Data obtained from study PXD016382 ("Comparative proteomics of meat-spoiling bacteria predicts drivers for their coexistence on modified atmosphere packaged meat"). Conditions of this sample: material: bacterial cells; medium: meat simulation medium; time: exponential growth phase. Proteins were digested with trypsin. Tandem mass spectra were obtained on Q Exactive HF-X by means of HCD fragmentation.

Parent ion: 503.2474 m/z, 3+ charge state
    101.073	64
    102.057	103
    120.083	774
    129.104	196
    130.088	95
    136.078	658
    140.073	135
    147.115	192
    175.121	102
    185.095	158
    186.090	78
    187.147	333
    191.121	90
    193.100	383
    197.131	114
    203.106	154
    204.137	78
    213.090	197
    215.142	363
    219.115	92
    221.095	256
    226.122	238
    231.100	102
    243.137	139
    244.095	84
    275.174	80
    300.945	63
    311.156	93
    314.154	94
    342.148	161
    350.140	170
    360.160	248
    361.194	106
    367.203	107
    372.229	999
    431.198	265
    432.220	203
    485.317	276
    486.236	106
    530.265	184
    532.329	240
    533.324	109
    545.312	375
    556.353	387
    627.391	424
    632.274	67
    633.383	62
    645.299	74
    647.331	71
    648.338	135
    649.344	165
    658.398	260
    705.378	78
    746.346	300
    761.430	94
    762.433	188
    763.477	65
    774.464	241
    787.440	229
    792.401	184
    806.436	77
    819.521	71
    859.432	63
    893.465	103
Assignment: DKQNYLTDYGYK (prob. 99%)
PTMs: none | Chemical formula: C68H98N16O23 | Calculated mass: 1506.6991 Da | Matched intensity: 21% | From protein: GTPase Era (era, A0AAW8RC94) | Residues: 284-295 | Taxon: Carnobacterium divergens | Precursor neutral mass: 1506.720 Da | Order not fixed by the main ion series: D1-N4, G10-Y11
Ion assignments: [(101.073, "Imm-Q"), (129.104, "y1-H2O"), (130.088, "y1-NH3"), (136.078, "Imm-Y"), (147.115, "y1"), (226.122, "b2-H2O"), (367.203, "y3"), (432.220, "b7++"), (486.236, "b4"), (530.265, "y4"), (632.274, "b5-NH3"), (645.299, "y5"), (746.346, "y6"), (859.432, "y7")]
Likely also present: ETFAALPQK [z=2] - b2 231.100, y2 275.174, y3 372.229, y4 485.317, y5 556.353, y6 627.391, y7 774.464